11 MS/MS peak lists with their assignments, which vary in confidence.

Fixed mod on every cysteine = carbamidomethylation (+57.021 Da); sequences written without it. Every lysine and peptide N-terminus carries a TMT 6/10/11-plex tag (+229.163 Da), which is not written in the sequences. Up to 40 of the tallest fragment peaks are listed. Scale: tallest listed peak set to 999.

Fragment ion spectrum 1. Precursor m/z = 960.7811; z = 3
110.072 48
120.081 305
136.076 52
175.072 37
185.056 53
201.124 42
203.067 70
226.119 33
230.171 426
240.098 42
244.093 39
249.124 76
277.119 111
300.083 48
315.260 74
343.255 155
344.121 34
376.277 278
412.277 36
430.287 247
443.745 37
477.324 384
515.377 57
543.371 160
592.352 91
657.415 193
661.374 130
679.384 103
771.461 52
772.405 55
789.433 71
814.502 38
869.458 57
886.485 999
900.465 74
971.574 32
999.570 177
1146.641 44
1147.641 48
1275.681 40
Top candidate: LSLNNDIFEADSDSDQQS(+79.97)DTK, 0.40 / LSLNNDIFEADSDS(+79.97)DQQSDTK, 0.30 / LSLNNDIFEADS(+79.97)DSDQQSDTK, 0.30
Peak labels, taking the likeliest candidate: 120.081 (immonium F), 175.072 (int(DS-28)), 185.056 (int(DS-18)), 201.124 (int(SL)), 203.067 (int(DS)), 230.171 (tag ion), 244.093 (int(DQ)), 249.124 (int(FE-28)), 277.119 (int(FE)), 315.260 (a1), 343.255 (b1), 344.121 (int(NND)), 376.277 (y1), 412.277 (b2-18), 430.287 (b2), 477.324 (y2), 515.377 (a3), 543.371 (b3), 592.352 (y3), 657.415 (b4), 661.374 (y4-98), 771.461 (b5), 789.433 (y5-98), 869.458 (b6-17), 886.485 (b6), 971.574 (a7), 999.570 (b7), 1146.641 (b8), 1147.641 (b8 13C), 1275.681 (b9)

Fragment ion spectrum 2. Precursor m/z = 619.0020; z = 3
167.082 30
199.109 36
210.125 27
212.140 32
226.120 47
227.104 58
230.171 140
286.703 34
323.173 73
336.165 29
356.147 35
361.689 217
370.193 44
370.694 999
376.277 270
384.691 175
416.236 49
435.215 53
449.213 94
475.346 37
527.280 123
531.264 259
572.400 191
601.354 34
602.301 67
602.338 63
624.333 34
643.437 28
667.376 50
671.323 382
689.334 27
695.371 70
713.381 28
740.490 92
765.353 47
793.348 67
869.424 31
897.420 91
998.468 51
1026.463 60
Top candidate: NNS(+79.97)PAPPQPAPVK, 0.99
PTMs: phosphorylation on S3; Monoisotopic mass: 1853.9806 Da; Bonds covered: 6 of 12
Peak labels: 230.171 (tag ion), 286.703 (y3(2+)), 323.173 (int(PPQ)), 376.277 (y1), 475.346 (y2), 527.280 (b3-98), 572.400 (y3), 624.333 (b4-98), 643.437 (y4), 695.371 (b5-98), 740.490 (y5), 765.353 (a5), 793.348 (b5)

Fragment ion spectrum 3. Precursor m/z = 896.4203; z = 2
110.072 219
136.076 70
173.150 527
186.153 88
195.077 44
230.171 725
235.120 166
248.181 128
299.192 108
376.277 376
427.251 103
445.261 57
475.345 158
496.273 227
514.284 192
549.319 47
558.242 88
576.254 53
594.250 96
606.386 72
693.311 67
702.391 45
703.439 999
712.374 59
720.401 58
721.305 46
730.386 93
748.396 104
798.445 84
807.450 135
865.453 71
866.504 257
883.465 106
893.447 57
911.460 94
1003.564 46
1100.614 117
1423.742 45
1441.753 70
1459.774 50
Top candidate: S(+79.97)QS(+79.97)PHYPMVK, 0.98
PTMs: phosphorylation on S1 and phosphorylation on S3; Monoisotopic mass: 1790.8234 Da; Bonds covered: 7 of 9
Peak labels: 110.072 (immonium H), 136.076 (immonium Y), 230.171 (tag ion), 235.120 (int(PH)), 376.277 (y1), 427.251 (b2-98), 475.345 (y2), 594.250 (b3-98), 606.386 (y3), 703.439 (y4), 866.504 (y5), 1003.564 (y6), 1100.614 (y7)

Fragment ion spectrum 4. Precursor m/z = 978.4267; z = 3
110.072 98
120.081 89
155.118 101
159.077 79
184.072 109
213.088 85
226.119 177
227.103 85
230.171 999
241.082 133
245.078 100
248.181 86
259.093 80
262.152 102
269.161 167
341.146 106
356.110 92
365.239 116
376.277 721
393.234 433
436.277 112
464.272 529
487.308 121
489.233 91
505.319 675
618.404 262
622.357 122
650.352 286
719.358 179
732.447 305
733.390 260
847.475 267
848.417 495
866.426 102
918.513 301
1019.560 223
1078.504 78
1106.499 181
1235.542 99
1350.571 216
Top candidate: no peptide assigned

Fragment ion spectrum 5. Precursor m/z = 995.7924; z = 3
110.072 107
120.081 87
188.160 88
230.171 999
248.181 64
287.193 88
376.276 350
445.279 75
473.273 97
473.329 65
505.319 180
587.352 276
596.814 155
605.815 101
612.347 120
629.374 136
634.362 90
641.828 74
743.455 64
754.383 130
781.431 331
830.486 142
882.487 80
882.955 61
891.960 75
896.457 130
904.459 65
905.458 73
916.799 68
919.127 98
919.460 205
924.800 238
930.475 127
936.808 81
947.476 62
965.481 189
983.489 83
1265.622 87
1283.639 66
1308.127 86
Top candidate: GWRPSS(+79.97)REDS(+79.97)VEARSDFEEK, 0.35 / GWRPS(+79.97)SREDS(+79.97)VEARSDFEEK, 0.30 / GWRPSS(+79.97)REDSVEARS(+79.97)DFEEK, 0.15 / GWRPS(+79.97)SREDSVEARS(+79.97)DFEEK, 0.15
Peak labels, taking the likeliest candidate: 120.081 (immonium F), 230.171 (tag ion), 287.193 (b1), 376.276 (y1), 445.279 (a2), 473.273 (b2), 505.319 (y2), 596.814 (y8-18(2+)), 605.815 (y8(2+)), 612.347 (b3-17), 629.374 (b3), 634.362 (y3), 641.828 (b9-98(2+)), 754.383 (y11-98(2+)), 781.431 (y4), 882.487 (b6-98), 896.457 (y5), 965.481 (y6-18), 983.489 (y6)

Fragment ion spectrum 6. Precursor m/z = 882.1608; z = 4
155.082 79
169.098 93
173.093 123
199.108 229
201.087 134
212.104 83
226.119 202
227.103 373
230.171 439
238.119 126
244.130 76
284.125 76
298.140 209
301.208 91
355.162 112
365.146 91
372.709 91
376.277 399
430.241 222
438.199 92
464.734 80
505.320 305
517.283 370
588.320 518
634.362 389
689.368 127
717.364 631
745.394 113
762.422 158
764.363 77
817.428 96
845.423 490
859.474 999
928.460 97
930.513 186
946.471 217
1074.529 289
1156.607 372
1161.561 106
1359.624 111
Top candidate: ASEAEQTQSES(+79.97)PAAEEATAATPEAPQEEK, 0.85 / ASEAEQTQSESPAAEEATAAT(+79.97)PEAPQEEK, 0.05
PTMs: phosphorylation on S11; Monoisotopic mass: 3524.6085 Da; Bonds covered: 15 of 28
Peak labels, taking the likeliest candidate: 155.082 (int(AT-18)), 169.098 (int(PA)), 173.093 (int(AT)), 199.108 (int(TP)), 201.087 (int(EA)), 226.119 (int(PQ)), 227.103 (int(PE)), 230.171 (tag ion), 244.130 (int(ATA)), 298.140 (int(PEA)), 301.208 (b1), 355.162 (int(PQE)), 372.709 (y4-18(2+)), 376.277 (y1), 430.241 (y5(2+)), 505.320 (y2), 517.283 (b3), 588.320 (b4), 634.362 (y3), 689.368 (a5), 717.364 (b5), 745.394 (y4-17), 762.422 (y4), 817.428 (a6), 845.423 (b6), 859.474 (y5), 928.460 (b7-18), 930.513 (y6), 946.471 (b7), 1074.529 (b8), 1156.607 (y8), 1161.561 (b9), 1359.624 (b11-98)

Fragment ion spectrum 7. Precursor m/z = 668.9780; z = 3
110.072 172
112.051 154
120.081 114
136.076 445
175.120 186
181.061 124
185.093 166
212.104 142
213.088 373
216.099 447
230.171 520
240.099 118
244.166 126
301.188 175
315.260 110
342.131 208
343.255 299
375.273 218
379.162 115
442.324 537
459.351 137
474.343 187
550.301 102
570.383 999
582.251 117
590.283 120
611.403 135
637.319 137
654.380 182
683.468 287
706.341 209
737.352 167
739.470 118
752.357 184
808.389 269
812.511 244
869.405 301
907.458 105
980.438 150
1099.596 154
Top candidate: no confident match

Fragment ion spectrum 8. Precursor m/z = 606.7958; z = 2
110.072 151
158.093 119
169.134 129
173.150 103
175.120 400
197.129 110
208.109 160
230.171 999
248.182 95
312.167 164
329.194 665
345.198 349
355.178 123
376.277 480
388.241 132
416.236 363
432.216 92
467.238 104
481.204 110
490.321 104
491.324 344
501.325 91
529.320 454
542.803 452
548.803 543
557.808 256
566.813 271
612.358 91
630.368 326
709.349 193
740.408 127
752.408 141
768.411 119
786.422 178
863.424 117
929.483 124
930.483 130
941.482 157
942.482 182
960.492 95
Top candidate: unknown

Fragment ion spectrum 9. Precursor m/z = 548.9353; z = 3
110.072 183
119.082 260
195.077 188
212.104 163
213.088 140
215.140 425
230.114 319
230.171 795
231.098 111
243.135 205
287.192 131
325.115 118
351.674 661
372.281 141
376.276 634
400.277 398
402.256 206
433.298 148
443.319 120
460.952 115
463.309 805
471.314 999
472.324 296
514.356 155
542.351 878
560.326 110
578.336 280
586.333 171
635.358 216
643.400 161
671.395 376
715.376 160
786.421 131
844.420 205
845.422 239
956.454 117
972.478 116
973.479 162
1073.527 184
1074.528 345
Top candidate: GLAAEDS(+79.97)GGDSK, 0.99
PTMs: phosphorylation on S7; Monoisotopic mass: 1643.7809 Da; Bonds covered: 10 of 11
Peak labels: 230.171 (tag ion), 287.192 (b1), 372.281 (a2), 376.276 (y1), 400.277 (b2), 443.319 (a3), 463.309 (y2), 471.314 (b3), 472.324 (b3 13C), 514.356 (a4), 542.351 (b4), 560.326 (y3-18), 578.336 (y3), 635.358 (y4), 643.400 (a5), 671.395 (b5), 786.421 (b6)

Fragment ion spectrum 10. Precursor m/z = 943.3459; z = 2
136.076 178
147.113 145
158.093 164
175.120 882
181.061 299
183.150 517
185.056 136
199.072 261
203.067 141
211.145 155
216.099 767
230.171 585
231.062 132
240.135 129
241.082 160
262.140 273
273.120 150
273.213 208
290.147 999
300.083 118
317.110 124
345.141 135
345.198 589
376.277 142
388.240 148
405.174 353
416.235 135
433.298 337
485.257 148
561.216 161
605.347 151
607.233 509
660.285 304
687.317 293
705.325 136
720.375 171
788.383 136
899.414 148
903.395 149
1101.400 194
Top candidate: DAS(+79.97)SDSEYDSDDDR, 0.65 / DASS(+79.97)DSEYDSDDDR, 0.25 / DASSDS(+79.97)EYDSDDDR, 0.10
Peak labels, taking the likeliest candidate: 136.076 (immonium Y), 158.093 (y1-17), 175.120 (y1), 185.056 (int(SD-18)), 203.067 (int(SD)), 230.171 (tag ion), 231.062 (int(DD)), 273.120 (y2-17), 290.147 (y2), 345.198 (b1), 388.240 (a2), 405.174 (y3), 416.235 (b2), 485.257 (b3-98), 607.233 (y5), 687.317 (b5-98), 903.395 (b7-98), 1101.400 (y9)

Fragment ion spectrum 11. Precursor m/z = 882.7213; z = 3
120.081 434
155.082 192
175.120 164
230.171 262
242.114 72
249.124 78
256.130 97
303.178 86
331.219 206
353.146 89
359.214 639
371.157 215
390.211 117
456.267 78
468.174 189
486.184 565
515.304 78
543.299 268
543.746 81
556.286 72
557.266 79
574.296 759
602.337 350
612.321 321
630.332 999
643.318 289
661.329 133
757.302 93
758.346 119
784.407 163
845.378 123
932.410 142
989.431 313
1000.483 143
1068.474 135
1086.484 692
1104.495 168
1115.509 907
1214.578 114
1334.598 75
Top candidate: EPSSPGTDDVFTPGSSDS(+79.97)PSSQR, 0.90 / EPSSPGTDDVFTPGSS(+79.97)DSPSSQR, 0.10
PTMs: phosphorylation on S18; Monoisotopic mass: 2645.1333 Da; Bonds covered: 12 of 22
Peak labels, taking the likeliest candidate: 120.081 (immonium F), 155.082 (int(PG)), 175.120 (y1), 230.171 (tag ion), 242.114 (int(SPG)), 249.124 (int(FT)), 256.130 (int(PGT)), 303.178 (y2), 331.219 (a1), 359.214 (b1), 371.157 (int(PGTD)), 390.211 (y3), 456.267 (b2), 486.184 (int(PGTDD)), 515.304 (a3), 543.299 (b3), 543.746 (y11-98(2+)), 556.286 (y5-18), 557.266 (y5-17), 574.296 (y5), 602.337 (a4), 612.321 (b4-18), 630.332 (b4), 643.318 (y6-98), 758.346 (y7-98), 784.407 (b6), 845.378 (y8-98), 932.410 (y9-98), 989.431 (y10-98), 1000.483 (b8), 1086.484 (y11-98), 1115.509 (b9), 1214.578 (b10), 1334.598 (y13-98)

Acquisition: Sample origin: Mus musculus. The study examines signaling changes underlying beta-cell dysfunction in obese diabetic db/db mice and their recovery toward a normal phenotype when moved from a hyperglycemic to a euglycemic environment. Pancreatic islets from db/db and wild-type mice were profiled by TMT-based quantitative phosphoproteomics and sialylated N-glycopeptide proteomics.